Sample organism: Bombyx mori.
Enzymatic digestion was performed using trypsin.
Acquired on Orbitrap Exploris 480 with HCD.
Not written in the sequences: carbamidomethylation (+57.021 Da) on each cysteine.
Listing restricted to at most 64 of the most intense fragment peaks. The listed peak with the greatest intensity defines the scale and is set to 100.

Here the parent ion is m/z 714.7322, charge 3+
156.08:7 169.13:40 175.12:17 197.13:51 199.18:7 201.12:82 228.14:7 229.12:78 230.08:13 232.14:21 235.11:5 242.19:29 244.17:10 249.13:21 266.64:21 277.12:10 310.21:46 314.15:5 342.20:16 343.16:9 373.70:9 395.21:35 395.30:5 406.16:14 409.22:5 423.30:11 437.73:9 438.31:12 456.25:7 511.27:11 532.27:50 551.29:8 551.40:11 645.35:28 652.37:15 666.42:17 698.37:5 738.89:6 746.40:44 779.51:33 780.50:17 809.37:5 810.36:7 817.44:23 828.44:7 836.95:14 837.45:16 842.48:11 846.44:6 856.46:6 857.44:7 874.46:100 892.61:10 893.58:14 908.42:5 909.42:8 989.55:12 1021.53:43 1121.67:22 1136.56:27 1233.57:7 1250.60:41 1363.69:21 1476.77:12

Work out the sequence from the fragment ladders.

The neutral mass of the precursor (m/z 714.7322, 3+) is 2141.175 Da.

Series: y; read from: C-terminus; start: water plus a proton (19.018):
y1 175.12: +156.10 = R
y2 232.14: +57.02 = G
y3 395.21: +163.07 = Y
y4 532.27: +137.06 = H
y5 645.35: +113.08 = L/I
y6 746.40: +101.05 = T
y7 817.44: +71.04 = A
y8 874.46: +57.02 = G
y9 1021.53: +147.07 = F
y10 1136.56: +115.03 = D
y11 1250.60: +114.04 = N
y12 1363.69: +113.09 = L/I
y13 1476.77: +113.08 = L/I
Step from the last y ion to MH+: 665.41 = an unread stretch

b series read N-terminus first; origin at a proton (1.007):
b2 229.12: +228.11 = possibly D + L/I, or E + V, or M + P (order not shown)
b3 342.20: +113.08 = L/I
b? 666.42: +324.22 = an unread stretch
b? 779.51: +113.09 = L/I
b? 1121.67: +342.16 = an unread stretch

That gives {228.11}L{324.22}LLNDFGATLHYGR; these steps do not settle the rest. I and L are not distinguished.

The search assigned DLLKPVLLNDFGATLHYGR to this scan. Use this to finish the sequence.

228.11: DL, 228.111 by calculation
324.22: KPV, 324.216 by calculation
Its calculated mass is 2141.163 Da, and the precursor gives 2141.175.

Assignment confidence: confident
Peaks accounted for:
y8	874.46
a2	201.12
b2	229.12
PV internal	197.13
y4	532.27
PVL internal	310.21
y6	746.40
y9	1021.53
y11	1250.60
PV-CO internal	169.13
y3	395.21
b7	779.51
LK internal	242.19
y5	645.35
y10	1136.56
y7	817.44
b10	1121.67
y2	232.14
y12	1363.69
y4^2	266.64
b6	666.42
y1	175.12
y15^2 isotope	837.45
b3	342.20
PVLLND internal	652.37
y15^2	836.95
ND internal	230.08
LKPV internal	438.31
y13	1476.77
y9^2	511.27
PVLL internal	423.30
LND internal	343.16
y8^2	437.73
y6^2	373.70
LN internal	228.14
y15-NH3^2	828.44
LLND internal	456.25
y11-NH3	1233.57
y13^2	738.89
y8-H2O	856.46
y7^2	409.22